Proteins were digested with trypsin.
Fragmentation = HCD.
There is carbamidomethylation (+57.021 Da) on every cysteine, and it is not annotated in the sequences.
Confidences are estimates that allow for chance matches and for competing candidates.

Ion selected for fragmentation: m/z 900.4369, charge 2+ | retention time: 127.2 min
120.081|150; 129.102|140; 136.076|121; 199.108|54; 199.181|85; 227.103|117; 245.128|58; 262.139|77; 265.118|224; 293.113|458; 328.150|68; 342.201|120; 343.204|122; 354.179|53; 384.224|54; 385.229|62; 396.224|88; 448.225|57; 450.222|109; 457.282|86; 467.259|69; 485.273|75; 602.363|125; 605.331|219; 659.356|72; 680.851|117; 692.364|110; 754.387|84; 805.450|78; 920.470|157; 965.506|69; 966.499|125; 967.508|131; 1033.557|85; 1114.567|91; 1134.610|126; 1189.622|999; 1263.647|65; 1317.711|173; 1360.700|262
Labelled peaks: 120.081 F immonium | 129.102 y1-H2O+ | 136.076 Y immonium | 199.108 internal PE-CO | 227.103 internal PE | 245.128 internal FP | 262.139 y2+ | 265.118 a2+ | 293.113 b2+ | 328.150 internal PET | 342.201 internal IDL | 605.331 y5+ | 680.851 y12++ | 692.364 y6+ | 754.387 y13++ | 805.450 y7+ | 920.470 y8+ | 1033.557 y9+ | 1134.610 y10+ | 1263.647 y11+ | 1360.700 y12+
Likeliest peptide: YEFPETIDLSPFVDK
Match confidence: 99%
Other contenders: none in contention
Mods: none
Formula: C85H122N16O27
Calculated monoisotopic mass: 1798.8665 Da
Mass error: -4.0 ppm
Explained intensity: 52%
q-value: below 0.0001
Precursor neutral mass: 1798.859 Da